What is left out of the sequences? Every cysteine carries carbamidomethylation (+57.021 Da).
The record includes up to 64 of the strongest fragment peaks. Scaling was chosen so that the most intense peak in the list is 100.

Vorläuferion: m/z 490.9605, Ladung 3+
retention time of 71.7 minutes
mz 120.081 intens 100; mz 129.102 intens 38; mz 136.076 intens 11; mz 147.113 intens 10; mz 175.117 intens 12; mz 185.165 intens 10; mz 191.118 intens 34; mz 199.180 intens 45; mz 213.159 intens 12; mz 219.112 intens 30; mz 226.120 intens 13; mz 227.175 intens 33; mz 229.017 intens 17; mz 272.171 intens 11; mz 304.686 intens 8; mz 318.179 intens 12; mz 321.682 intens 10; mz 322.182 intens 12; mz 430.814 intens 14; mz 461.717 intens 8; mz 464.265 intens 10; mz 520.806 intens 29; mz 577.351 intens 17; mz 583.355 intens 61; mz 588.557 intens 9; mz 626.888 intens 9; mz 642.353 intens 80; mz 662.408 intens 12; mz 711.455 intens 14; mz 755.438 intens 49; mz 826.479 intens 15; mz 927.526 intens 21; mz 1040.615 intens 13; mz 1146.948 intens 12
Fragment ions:
  175.12 y1
  272.17 y2
  583.36 y5
  711.46 y6
  826.48 y7
  927.53 y8
  464.27 y8++
  1040.62 y9
  520.81 y9++
  577.35 y10++
  626.89 y11++
  662.41 y12++
  219.11 b2
  318.18 b3
  191.12 a2
  185.17 int VL-CO
  199.18 int LL-CO
  213.16 int VL
  227.18 int LL
  120.08 Imm-F
Rank 1: FAVLLTDKPTIPR [99%]
Mods: none; Chemical formula: C69H115N17O18; Theoretical neutral mass: 1469.8606 Da; Intensity explained: 63%; Bond coverage: 10 of 12; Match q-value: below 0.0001; Measured neutral mass: 1469.860 Da

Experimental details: The sample was prepared from Homo sapiens. The sample: material: frontal cortex; clinical group: Alzheimer's disease. The sample was digested using trypsin. Spectra from Orbitrap Eclipse, fragmentation method HCD.